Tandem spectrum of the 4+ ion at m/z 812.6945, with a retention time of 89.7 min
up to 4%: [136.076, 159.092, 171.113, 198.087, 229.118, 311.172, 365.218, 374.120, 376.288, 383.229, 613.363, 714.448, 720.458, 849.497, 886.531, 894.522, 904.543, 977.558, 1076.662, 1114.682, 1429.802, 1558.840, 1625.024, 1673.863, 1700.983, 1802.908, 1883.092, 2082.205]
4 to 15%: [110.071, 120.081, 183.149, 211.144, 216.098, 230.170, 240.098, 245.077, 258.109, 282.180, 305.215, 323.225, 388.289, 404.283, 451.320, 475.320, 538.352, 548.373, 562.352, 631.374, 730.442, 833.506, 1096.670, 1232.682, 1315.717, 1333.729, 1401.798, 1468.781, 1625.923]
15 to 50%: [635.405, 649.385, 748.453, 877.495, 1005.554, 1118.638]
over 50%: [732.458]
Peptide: (+304.21)-VASSVEQLNTIEDEVSQPLATPPSK(+304.21) [almost certain, 99%]
Modifications: a TMTpro tag on the N-terminus and a TMTpro tag on K25; Elemental formula: C129[13C]14H237N31[15N]4O49; Calculated monoisotopic mass: 3246.7480 Da; Error: +0.3 ppm; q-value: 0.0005; Species: Rattus norvegicus; Neutral mass: 3246.749 Da; Residues whose order the peaks leave open: I11-Q17, P18-L19
Peak labels: 183.149 is int(PL-CO); 198.087 is int(NT-H2O); 211.144 is int(PL); 216.098 is int(NT); 229.118 is int(VE); 240.098 is int(EQ-H2O); 245.077 is int(ED); 258.109 is int(EQ); 282.180 is int(PLA); 305.215 is tag ion; 374.120 is int(EDE); 376.288 is a1; 383.229 is int(PLAT); 404.283 is b1; 451.320 is y1; 475.320 is b2; 538.352 is y2; 562.352 is b3; 613.363 is y9-NH3^2; 631.374 is b4-H2O; 635.405 is y3; 649.385 is b4; 714.448 is y4-H2O; 720.458 is a5; 730.442 is b5-H2O; 732.458 is y4; 748.453 is b5; 833.506 is y5; 849.497 is a6; 877.495 is b6; 886.531 is y6-H2O; 904.543 is y6; 977.558 is a7; 1005.554 is b7; 1096.670 is y8-H2O; 1114.682 is y8; 1118.638 is b8; 1232.682 is b9; 1315.717 is b10-H2O; 1333.729 is b10; 1558.840 is b12-NH3; 1673.863 is b13-NH3; 1802.908 is b14-NH3

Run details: Sample species: Rattus norvegicus. The sample: material: hippocampus; time: young adult (8 weeks old at start); tmt mix: ethanol gavage and water gavage rats; fraction: 19. The protease used was trypsin. The mass spectrometer used for acquisition was Q Exactive HF.